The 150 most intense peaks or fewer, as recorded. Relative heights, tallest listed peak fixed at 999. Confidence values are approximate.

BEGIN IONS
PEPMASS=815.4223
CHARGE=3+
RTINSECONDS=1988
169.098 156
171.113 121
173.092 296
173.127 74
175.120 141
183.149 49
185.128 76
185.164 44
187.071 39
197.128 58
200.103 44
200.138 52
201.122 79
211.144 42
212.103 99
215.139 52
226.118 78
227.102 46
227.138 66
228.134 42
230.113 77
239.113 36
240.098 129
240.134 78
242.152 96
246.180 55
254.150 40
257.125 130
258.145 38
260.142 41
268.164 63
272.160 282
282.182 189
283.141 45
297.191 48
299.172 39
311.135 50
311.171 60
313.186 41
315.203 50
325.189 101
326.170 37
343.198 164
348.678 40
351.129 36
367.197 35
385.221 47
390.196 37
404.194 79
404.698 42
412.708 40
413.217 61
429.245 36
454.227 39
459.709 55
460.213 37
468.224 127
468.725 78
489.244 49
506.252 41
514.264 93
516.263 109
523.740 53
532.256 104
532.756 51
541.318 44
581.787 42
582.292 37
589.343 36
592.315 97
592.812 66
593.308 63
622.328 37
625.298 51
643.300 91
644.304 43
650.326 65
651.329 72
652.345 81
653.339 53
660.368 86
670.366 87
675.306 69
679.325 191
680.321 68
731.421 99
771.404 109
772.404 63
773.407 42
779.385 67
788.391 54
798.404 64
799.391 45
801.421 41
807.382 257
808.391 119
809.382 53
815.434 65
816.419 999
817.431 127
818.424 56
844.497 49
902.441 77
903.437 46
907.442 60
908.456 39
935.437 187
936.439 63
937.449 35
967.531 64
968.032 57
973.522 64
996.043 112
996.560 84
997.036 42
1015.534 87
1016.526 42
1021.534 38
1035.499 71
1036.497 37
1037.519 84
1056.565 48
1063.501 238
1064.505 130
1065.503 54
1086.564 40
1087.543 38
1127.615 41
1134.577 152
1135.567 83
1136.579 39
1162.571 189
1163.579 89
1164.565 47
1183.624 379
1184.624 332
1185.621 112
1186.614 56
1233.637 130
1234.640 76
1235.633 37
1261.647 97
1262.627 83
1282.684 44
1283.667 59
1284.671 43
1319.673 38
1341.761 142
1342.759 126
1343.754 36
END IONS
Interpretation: LRDMYQQQVVPALMKEFGYK
Est. probability: 0.99
Mods: none
Theoretical neutral mass: 2443.2392 Da
Precursor error: +2.4 ppm
Explained intensity: 42%
Backbone bonds with an ion: 15 of 19
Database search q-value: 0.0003
Source protein: Large ribosomal subunit protein uL5 (rplE, A0A0K2G9J7)
Species: Nitrospira moscoviensis
Matched peaks:
internal VPA 268.164
internal PAL 282.182
y3 367.197
b3 385.221
b6^2 404.194
b6^2 M+1 404.698
b7-NH3^2 459.709
b7-NH3^2 M+1 460.213
b7^2 468.224
b7^2 M+1 468.725
y4 514.264
b4 516.263
b8-NH3^2 523.740
b8^2 532.256
b8^2 M+1 532.756
internal PALMK 541.318
b9^2 581.787
b9^2 M+1 582.292
y10^2 592.315
y10^2 M+1 592.812
b10-H2O^2 622.328
y5-H2O 625.298
y5 643.300
y5 M+1 644.304
a5 651.329
b5 679.325
y6 771.404
y6 M+1 772.404
y6 M+2 773.407
a6 779.385
b6 807.382
b6 M+1 808.391
y7 902.441
y7 M+1 903.437
a7 907.442
b7 935.437
b7 M+1 936.439
b7 M+2 937.449
y8 1015.534
y17-H2O^2 1021.534
a8 1035.499
a8 M+1 1036.497
b8 1063.501
b8 M+1 1064.505
b8 M+2 1065.503
y9 1086.564
a9 1134.577
b9 1162.571
b9 M+1 1163.579
y10 1183.624
y10 M+1 1184.624
y10 M+2 1185.621
a10 1233.637
a10 M+1 1234.640
a10 M+2 1235.633
b10 1261.647
y11 1282.684

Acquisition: The sample material stems from Nitrospira moscoviensis. Experimental condition: strain: M-1; genome: NZ_CP011801.1; material: cells; medium: NOB mineral salts medium with nitrite; setting: membrane bioreactor, steady state; extract: membrane protein fraction (DDM solubilised). The enzyme used for digestion was trypsin. MS instrument: Q Exactive.